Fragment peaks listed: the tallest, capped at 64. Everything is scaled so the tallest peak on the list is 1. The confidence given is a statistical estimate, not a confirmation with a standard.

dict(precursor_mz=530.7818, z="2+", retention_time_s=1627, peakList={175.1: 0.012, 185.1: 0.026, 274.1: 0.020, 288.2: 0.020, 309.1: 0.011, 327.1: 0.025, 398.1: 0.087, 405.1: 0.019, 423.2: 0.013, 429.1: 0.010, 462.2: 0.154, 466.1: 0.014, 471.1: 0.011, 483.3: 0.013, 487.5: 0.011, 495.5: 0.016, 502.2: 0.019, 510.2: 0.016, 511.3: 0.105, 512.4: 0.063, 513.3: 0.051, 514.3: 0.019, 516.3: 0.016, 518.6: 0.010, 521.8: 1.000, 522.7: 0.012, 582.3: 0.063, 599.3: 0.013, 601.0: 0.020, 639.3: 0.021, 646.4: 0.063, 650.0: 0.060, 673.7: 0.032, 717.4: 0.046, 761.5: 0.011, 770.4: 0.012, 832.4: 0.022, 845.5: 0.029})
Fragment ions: 175.1 is y1 | 274.1 is y2 | 462.2 is y4 | 646.4 is y6 | 717.4 is y7 | 845.5 is y8 | 599.3 is b6 | 327.1 is b3-NH3 | 398.1 is b4-NH3 | 511.3 is b5-NH3 | 582.3 is b6-NH3 | 639.3 is b7-NH3 | 521.8 is precursor-H2O(2+)
Peptide candidates: {"QSQALAGMVR": "99%"}
PTMs: none | Chemical formula: C43H77N15O14S | Calculated monoisotopic mass: 1059.5495 Da | Matched intensity: 76% | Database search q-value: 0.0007 | Neutral mass: 1059.549 Da

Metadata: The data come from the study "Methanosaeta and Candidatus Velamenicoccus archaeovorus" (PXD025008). Experimental condition: run type: fraction series; organism: Methanosaeta and Candidatus Velamenicoccus archaeovorus (enrichment culture); material: cells; medium: methanogenic medium with limonene as carbon source; extract: 10 000 S pellet (10kS cells); fraction: gel slice 01. The protease used was trypsin. Acquisition: CID on LTQ Orbitrap Velos. Low-resolution MS/MS; allow 0.5 m/z on fragment masses.